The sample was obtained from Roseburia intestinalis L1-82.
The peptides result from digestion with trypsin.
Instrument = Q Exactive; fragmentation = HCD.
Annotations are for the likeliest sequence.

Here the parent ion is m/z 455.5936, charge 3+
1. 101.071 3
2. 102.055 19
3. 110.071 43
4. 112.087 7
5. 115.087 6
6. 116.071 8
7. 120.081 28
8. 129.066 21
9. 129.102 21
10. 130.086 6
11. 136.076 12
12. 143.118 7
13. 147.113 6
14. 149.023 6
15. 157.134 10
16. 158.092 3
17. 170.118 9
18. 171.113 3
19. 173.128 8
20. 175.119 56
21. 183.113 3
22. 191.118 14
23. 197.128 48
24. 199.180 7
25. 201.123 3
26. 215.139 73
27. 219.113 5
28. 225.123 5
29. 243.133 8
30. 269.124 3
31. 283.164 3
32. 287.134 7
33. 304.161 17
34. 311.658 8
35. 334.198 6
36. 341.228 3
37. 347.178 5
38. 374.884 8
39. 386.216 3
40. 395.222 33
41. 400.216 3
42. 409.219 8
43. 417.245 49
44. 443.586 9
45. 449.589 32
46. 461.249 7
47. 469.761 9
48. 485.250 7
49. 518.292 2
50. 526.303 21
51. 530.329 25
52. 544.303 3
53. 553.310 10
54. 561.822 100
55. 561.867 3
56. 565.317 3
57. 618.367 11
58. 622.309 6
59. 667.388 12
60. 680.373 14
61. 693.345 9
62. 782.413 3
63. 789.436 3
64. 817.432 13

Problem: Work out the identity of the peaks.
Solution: 102.06 a1, 110.07 Imm-H, 112.09 Imm-R-NH3, 158.09 y1-NH3, 175.12 y1, 215.14 a2, 225.12 b2-H2O, 243.13 b2, 287.13 y2-NH3, 304.16 y2, 334.20 y5^2, 341.23 ALR internal, 374.88 y9^3, 400.22 y3-NH3, 409.22 b7-H2O^2, 417.25 y3, 449.59 parent-H2O^3, 461.25 y7-NH3^2, 469.76 y7^2, 526.30 y8^2, 530.33 y4, 553.31 y9-NH3^2, 561.82 y9^2, 618.37 y10^2, 667.39 y5, 680.37 b6-H2O, 782.41 y6, 817.43 b7-H2O

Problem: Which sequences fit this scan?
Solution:
* EIALRDHLIER	99%